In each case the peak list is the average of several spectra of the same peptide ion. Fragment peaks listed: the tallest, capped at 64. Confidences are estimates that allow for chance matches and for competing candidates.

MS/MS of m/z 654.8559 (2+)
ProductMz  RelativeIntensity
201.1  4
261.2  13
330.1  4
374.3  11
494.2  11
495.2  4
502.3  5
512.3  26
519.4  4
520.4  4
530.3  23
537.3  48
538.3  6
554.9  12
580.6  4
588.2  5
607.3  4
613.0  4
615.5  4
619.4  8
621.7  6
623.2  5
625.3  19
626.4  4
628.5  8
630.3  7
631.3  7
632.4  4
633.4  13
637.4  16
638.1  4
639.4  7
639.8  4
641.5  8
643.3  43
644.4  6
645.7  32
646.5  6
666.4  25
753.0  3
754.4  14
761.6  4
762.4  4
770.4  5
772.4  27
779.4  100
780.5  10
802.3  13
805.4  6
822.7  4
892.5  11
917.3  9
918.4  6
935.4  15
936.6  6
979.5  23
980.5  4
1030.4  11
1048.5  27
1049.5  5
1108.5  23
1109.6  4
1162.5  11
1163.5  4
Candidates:
1. SLESLIEYINK	99%
Matched intensity: 73%; Protein match: Protein disulfide-isomerase C17H9.14c (SPAC17H9.14c, O13811); Protein's organism: Schizosaccharomyces pombe; Residues the ladder does not order: S1-L2
Assigned peaks:
201.1 b_2
261.2 y_2
330.1 b_3
374.3 y_3
502.3 a_5
512.3 b_5-H2O
530.3 b_5
537.3 y_4
538.3 y_4 isotope
554.9 y_9 2+
625.3 b_6-H2O
626.4 b_6-H2O isotope
643.3 b_6
644.4 b_6 isotope
645.7 parent-H2O 2+
666.4 y_5
754.4 b_7-H2O
772.4 b_7
779.4 y_6
780.5 y_6 isotope
892.5 y_7
935.4 b_8
936.6 b_8 isotope
979.5 y_8
980.5 y_8 isotope
1048.5 b_9
1049.5 b_9 isotope
1108.5 y_9
1109.6 y_9 isotope
1162.5 b_10
1163.5 b_10 isotope

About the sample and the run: The biological source of the sample is Schizosaccharomyces pombe. The data were collected using CID fragmentation. Fragment tolerance: 0.5 m/z.